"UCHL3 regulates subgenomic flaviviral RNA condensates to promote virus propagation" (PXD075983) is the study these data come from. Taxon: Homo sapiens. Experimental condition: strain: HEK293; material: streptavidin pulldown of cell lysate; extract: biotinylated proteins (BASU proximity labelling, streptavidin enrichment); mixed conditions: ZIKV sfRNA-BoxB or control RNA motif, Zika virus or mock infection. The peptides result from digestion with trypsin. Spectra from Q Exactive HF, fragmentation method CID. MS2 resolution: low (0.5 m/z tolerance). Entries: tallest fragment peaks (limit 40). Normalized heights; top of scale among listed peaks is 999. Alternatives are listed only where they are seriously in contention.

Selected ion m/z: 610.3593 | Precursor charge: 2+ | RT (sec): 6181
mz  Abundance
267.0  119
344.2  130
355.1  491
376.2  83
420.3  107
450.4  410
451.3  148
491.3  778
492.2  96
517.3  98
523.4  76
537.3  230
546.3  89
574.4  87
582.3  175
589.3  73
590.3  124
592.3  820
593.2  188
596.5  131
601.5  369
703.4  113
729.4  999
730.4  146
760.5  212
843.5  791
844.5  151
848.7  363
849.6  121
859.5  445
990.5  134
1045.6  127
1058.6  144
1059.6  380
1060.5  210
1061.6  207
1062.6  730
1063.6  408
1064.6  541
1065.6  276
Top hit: (tmtpro)-ADVLGVWR
Confidence: 0.99
Modifications: a TMTpro tag on the N-terminus
Elemental formula: C50[13C]7H91N13[15N]2O14
Precursor mass error: -0.4 ppm
Bonds covered: 7 of 7
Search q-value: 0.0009
Source protein: Mediator of RNA polymerase II transcription subunit 13 (MED13, Q9UHV7)
Protein positions: 63-70
Residues the ladder does not order: none
Peak annotations:
344.2 y2-17
376.2 b1
491.3 b2
492.2 b2 M+1
517.3 y4
523.4 b7(2+)
590.3 b3
601.5 precursor-18(2+)
703.4 b4
729.4 y6
730.4 y6 M+1
760.5 b5
844.5 y7
859.5 b6
1045.6 b7